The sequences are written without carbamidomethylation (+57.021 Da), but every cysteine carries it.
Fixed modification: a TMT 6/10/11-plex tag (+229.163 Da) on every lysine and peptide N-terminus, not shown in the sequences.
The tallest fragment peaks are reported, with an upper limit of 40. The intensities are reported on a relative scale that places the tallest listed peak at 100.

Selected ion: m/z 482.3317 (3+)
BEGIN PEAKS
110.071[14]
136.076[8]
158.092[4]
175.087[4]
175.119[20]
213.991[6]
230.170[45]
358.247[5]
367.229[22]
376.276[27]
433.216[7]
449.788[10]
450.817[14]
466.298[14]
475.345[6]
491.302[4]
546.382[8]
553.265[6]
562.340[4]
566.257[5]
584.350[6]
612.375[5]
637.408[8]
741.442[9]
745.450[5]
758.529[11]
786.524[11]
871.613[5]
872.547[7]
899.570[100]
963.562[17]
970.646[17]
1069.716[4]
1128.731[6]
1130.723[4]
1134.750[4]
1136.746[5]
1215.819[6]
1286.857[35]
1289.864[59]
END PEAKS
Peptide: KAGALAVK
Confidence: good
Modifications: only the fixed ones
Calculated mass: 1443.9746 Da
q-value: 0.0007
Taxon: Homo sapiens
Precursor neutral mass: 1443.973 Da
What each peak is:
230.170  whole tag
376.276  y1
970.646  b6
786.524  b4
758.529  a4
546.382  y3
475.345  y2
358.247  b3^2
1069.716  b7

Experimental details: Origin (species): Homo sapiens. Experimental condition: material: esophageal biopsy; multiplexed: Barrett's esophagus, paired adjacent normal and non-Barrett's control biopsies. For digestion, trypsin was used. Spectra from Q Exactive HF-X. The software merged each recognised isotope cluster into one peak at charge 1.